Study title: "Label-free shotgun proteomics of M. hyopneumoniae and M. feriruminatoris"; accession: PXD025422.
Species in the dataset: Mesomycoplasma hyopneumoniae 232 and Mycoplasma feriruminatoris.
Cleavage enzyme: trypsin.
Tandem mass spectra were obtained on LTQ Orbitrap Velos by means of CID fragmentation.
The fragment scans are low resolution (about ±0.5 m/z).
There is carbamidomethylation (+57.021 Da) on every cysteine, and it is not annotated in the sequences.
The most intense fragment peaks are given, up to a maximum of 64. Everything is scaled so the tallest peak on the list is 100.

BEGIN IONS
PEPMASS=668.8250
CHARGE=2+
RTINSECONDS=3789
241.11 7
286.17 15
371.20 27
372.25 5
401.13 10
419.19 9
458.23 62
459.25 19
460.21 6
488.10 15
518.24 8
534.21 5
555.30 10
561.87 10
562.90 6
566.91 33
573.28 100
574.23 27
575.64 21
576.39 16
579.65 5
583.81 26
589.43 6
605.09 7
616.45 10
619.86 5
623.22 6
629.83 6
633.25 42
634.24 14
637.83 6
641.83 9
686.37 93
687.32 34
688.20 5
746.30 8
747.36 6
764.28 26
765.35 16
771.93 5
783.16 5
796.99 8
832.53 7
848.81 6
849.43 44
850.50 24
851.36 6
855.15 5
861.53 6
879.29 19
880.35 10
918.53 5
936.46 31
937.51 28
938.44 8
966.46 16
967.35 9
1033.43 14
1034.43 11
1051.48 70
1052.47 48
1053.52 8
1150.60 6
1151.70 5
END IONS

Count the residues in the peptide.
The peptide has 12 residues.

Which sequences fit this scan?
DAVDSYIDSPVR
ID confidence: 99%
Also possible: none close

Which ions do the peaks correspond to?
371.20 (y3) | 458.23 (y4) | 573.28 (y5) | 686.37 (y6) | 849.43 (y7) | 936.46 (y8) | 1051.48 (y9) | 1150.60 (y10) | 286.17 (b3) | 401.13 (b4) | 488.10 (b5) | 764.28 (b7) | 879.29 (b8) | 966.46 (b9) | 555.30 (y5-H2O) | 832.53 (y7-NH3) | 918.53 (y8-H2O) | 1033.43 (y9-H2O) | 566.91 (y10-H2O^2+) | 633.25 (b6-H2O) | 746.30 (b7-H2O) | 623.22 (a6) | 372.25 (y3 iso1) | 459.25 (y4 iso1) | 574.23 (y5 iso1) | 634.24 (b6-H2O iso1) | 687.32 (y6 iso1) | 765.35 (b7 iso1) | 850.50 (y7 iso1) | 880.35 (b8 iso1) | 967.35 (b9 iso1) | 1052.47 (y9 iso1) | 1151.70 (y10 iso1)